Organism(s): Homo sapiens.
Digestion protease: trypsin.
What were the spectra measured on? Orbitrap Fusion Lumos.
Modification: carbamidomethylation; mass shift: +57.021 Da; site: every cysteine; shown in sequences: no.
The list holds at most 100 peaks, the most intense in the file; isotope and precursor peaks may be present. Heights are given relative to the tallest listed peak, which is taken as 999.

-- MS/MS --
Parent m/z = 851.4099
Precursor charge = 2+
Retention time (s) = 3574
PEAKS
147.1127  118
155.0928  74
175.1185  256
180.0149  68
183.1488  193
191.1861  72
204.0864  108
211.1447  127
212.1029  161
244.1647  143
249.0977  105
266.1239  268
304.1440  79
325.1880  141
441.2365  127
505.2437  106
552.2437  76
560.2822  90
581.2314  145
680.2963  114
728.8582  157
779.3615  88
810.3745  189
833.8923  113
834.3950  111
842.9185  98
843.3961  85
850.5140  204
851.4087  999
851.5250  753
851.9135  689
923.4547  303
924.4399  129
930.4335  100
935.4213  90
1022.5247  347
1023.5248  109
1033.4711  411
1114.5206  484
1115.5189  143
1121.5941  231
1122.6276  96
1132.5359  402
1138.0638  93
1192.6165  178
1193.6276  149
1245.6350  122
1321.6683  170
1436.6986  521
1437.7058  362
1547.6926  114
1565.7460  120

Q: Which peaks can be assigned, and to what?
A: 175.1185 -> y1, 249.0977 -> b2-NH3, 266.1239 -> b2, 560.2822 -> y5, 581.2314 -> b5, 680.2963 -> b6, 779.3615 -> b7, 810.3745 -> y7, 851.4087 -> p 2+, 851.9135 -> p 2+ M+1, 923.4547 -> y8, 1022.5247 -> y9, 1023.5248 -> y9 M+1, 1121.5941 -> y10, 1192.6165 -> y11, 1193.6276 -> y11 M+1, 1321.6683 -> y12, 1436.6986 -> y13, 1437.7058 -> y13 M+1

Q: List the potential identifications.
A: HQDEAVVLSYVNGDR (99%)

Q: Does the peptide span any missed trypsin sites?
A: No missed cleavages.

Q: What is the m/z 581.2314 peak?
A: The ion at m/z 581.2314 is b5, corresponding to the first 5 residues (HQDEA), charge 1+.

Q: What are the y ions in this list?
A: y1, y5, y7, y8, y9, y10, y11, y12 and y13.